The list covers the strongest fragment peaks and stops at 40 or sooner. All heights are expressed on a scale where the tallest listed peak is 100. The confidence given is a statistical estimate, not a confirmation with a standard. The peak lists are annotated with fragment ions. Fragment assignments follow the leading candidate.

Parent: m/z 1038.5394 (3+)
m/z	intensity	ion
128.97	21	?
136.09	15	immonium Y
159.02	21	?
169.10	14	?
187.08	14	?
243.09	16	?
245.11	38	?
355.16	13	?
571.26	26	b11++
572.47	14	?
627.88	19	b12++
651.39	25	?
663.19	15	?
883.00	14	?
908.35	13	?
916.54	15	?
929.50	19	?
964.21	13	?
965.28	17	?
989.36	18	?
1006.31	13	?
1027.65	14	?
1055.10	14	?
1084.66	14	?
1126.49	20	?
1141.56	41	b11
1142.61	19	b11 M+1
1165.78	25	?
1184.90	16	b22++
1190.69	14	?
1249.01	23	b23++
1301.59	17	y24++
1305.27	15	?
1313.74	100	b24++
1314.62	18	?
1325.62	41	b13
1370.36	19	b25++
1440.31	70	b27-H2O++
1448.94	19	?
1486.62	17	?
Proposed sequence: ERIGGITLDADLAPGEYRPLTEEEIASVV
Conf.: 0.90
Next best: none close
Chemical formula: C136H221N35O48
Monoisotopic mass: 3112.5928 Da
Mass error: +1.1 ppm
Explained intensity: 46%
Backbone bonds with an ion: 8 of 28
Observed mass: 3112.596 Da

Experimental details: The proteins had been digested by trypsin. The fragmentation method was HCD, and the measurements were made on Orbitrap Fusion. Fragments were measured at unit resolution, so match them within 0.5 m/z.